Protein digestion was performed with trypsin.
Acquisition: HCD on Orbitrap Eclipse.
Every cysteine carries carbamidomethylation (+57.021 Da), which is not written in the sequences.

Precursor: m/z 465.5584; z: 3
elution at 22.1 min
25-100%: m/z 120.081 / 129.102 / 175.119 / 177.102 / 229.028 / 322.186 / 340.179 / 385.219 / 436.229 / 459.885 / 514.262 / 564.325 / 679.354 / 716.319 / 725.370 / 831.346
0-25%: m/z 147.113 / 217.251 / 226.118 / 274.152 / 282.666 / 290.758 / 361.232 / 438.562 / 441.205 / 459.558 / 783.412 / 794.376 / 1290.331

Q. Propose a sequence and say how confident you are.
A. RLDESDDKNFR (0.99)

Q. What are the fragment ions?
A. 175.119 = y1; 322.186 = y2; 436.229 = y3; 564.325 = y4; 282.666 = y4^2; 679.354 = y5; 340.179 = y5^2; 794.376 = y6; 441.205 = y7^2; 385.219 = b3; 514.262 = b4; 716.319 = b6; 831.346 = b7; 274.152 = y4-NH3^2; 459.558 = precursor-H2O^3; 459.885 = precursor-NH3^3; 120.081 = F immonium

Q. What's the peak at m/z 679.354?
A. The peak at m/z 679.354 belongs to y5, i.e. the last 5 residues (DKNFR), charge 1+.